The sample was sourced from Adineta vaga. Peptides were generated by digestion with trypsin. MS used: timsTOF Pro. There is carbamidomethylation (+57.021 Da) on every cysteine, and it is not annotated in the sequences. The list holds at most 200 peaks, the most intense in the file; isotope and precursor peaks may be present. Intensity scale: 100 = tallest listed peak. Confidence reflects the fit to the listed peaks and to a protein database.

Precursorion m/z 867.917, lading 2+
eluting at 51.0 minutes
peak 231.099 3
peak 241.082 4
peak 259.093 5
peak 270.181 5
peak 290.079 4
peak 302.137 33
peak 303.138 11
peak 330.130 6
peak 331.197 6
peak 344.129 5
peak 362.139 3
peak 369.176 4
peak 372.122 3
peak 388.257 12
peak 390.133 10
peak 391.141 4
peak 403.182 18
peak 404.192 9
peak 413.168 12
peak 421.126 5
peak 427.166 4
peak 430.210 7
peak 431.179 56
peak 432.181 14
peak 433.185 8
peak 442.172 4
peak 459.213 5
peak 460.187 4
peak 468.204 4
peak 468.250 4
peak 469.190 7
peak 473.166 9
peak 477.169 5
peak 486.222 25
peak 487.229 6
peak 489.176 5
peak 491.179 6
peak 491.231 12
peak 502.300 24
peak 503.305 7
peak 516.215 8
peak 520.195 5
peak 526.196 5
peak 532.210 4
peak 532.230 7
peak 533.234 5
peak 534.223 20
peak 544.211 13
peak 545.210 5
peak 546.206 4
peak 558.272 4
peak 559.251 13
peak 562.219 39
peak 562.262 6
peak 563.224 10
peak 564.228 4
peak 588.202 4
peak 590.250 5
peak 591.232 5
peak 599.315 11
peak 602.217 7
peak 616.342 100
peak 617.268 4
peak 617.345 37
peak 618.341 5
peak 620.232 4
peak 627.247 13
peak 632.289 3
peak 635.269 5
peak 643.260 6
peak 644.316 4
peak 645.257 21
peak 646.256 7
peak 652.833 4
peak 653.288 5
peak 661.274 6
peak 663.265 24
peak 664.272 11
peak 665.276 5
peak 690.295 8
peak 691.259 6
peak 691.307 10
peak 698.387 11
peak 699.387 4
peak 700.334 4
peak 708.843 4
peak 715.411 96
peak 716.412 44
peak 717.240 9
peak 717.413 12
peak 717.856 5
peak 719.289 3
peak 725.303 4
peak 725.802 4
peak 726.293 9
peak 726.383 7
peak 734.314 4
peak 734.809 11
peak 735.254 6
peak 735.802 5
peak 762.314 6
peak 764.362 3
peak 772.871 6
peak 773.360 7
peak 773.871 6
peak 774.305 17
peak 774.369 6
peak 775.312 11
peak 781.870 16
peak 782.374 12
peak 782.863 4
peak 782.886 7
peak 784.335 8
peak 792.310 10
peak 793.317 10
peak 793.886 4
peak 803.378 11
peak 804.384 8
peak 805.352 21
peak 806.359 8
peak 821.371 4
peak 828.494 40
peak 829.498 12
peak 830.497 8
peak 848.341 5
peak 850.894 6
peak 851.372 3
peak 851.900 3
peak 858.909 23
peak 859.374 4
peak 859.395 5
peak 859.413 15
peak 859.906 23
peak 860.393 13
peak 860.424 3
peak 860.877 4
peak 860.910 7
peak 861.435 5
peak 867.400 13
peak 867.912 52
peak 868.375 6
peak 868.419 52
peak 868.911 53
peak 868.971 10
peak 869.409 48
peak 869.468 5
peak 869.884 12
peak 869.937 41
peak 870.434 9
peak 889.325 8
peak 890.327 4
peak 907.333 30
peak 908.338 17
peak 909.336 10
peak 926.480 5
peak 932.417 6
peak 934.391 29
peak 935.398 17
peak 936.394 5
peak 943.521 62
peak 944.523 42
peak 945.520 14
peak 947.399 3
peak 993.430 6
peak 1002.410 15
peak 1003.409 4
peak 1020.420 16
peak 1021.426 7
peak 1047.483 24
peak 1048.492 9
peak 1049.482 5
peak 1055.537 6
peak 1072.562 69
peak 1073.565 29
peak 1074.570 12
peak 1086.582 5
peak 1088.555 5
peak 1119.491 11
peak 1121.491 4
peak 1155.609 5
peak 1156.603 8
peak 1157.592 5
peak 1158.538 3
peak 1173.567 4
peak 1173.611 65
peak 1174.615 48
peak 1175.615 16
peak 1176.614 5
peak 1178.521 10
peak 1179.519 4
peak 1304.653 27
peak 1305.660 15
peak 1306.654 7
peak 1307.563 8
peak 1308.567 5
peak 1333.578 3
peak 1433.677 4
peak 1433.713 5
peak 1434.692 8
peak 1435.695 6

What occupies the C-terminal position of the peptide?
K, that is, lysine.

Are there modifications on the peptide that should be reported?
Negative.

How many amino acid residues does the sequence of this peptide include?
The peptide is 15 residues long.

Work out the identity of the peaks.
  388.257 y3 +QIK
  502.300 y4 +N
  616.342 y5 +N
  715.411 y6 +V
  828.494 y7 +I
  943.521 y8 +D
  1072.562 y9 +E
  1173.611 y10 +T
  1304.653 y11 +M
  652.833 y11^2
  781.870 y13^2 +EE
  302.137 b3 +TAE
  431.179 b4 +E
  562.219 b5 +M
  663.265 b6 +T
  792.310 b7 +E
  907.333 b8 +D
  1020.420 b9 +I
  1119.491 b10 +V
  599.315 y5-NH3
  698.387 y6-NH3
  1055.537 y9-NH3
  1155.609 y10-H2O
  644.316 y11-NH3^2
  708.843 y12-NH3^2
  772.871 y13-H2O^2
  773.360 y13-NH3^2
  413.168 b4-H2O
  544.211 b5-H2O
  645.257 b6-H2O
  774.305 b7-H2O
  889.325 b8-H2O
  1002.410 b9-H2O
  403.182 a4
  534.223 a5
  635.269 a6
  858.909 parent-H2O^2
  859.395 parent-NH3^2
  867.912 parent^2
  231.099 internal-TE
  241.082 internal-EE-H2O
  259.093 internal-EE
  330.130 internal-AEE
  344.129 internal-EMT-H2O
  362.139 internal-EMT
  372.122 internal-EEM-H2O
  390.133 internal-EEM
  477.169 internal-MTED
  491.179 internal-EEMT
  303.138 b3 iso1
  391.141 internal-EEM iso1
  432.181 b4 iso1
  433.185 b4 iso2
  503.305 y4 iso1
  545.210 b5-H2O iso1
  563.224 b5 iso1
  564.228 b5 iso2
  617.345 y5 iso1
  646.256 b6-H2O iso1
  664.272 b6 iso1
  665.276 b6 iso2
  699.387 y6-NH3 iso1
  716.412 y6 iso1
  717.413 y6 iso2
  775.312 b7-H2O iso1
  782.374 y13^2 iso1
  829.498 y7 iso1
  830.497 y7 iso2
  859.413 parent-H2O^2 iso1
  868.419 parent^2 iso1
  890.327 b8-H2O iso1
  908.338 b8 iso1
  909.336 b8 iso2
  944.523 y8 iso1
  945.520 y8 iso2
  1003.409 b9-H2O iso1
  1021.426 b9 iso1
  1073.565 y9 iso1
  1074.570 y9 iso2
  1174.615 y10 iso1
  1175.615 y10 iso2
  1176.614 y10 iso3
  1305.660 y11 iso1
  1306.654 y11 iso2

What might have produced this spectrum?
1) TAEEMTEDIVNNQIK: 99%

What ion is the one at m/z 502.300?
m/z: 502.300 | Ion: y4 | Description: the last 4 residues (NQIK), charge 1+

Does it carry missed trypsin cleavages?
Missed cleavages: none.